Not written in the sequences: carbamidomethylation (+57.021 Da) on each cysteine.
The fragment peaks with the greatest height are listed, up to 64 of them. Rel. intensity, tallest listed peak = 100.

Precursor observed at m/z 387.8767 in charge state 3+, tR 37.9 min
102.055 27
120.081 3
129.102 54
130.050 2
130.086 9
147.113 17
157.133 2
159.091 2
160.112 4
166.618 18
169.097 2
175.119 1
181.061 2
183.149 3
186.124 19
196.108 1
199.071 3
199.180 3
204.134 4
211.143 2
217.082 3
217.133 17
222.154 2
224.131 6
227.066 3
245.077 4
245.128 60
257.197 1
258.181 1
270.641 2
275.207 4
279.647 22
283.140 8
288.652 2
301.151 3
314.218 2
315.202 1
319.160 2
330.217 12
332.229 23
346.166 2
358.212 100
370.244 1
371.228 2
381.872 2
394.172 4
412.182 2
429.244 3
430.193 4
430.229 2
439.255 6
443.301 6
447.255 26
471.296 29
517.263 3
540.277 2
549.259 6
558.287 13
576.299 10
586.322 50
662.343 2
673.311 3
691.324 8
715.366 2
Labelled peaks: 147.11 y1 +K, 275.21 y2 +K, 332.23 y3 +G, 166.62 y3 2+, 447.26 y4 +D, 224.13 y4 2+, 576.30 y5 +Q(deam), 288.65 y5 2+, 586.32 b5, 715.37 b6 +Q(deam), 129.10 y1-H2O, 130.09 y1-NH3, 257.20 y2-H2O, 258.18 y2-NH3, 314.22 y3-H2O, 315.20 y3-NH3, 429.24 y4-H2O, 430.23 y4-NH3, 558.29 y5-H2O, 279.65 y5-H2O 2+, 102.06 a1, 381.87 precursor-H2O 3+, 301.15 int(DGK), 358.21 int(FIP), 430.19 int(Q(deam)DGK), 120.08 imm(F)
Putative IDs:
1) EVFIPQ(deam)DGKK [0.99]
Elemental formula: C53H84N12O17
Calculated monoisotopic mass: 1160.6077 Da
Precursor error: +0.5 ppm
Cleavages seen: 5 of 9
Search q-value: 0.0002
Protein's organism: Homo sapiens
Neutral mass: 1160.608 Da

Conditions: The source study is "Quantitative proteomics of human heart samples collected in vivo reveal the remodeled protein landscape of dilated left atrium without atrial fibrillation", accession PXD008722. Derived from Homo sapiens. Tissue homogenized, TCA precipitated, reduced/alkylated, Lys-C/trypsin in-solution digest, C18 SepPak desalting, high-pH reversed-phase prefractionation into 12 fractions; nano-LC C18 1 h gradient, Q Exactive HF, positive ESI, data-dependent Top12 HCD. Sample details: material: right atrium biopsy; clinical group: mitral valve regurgitation; fraction: 6. The protease used was trypsin. Fragmentation by HCD.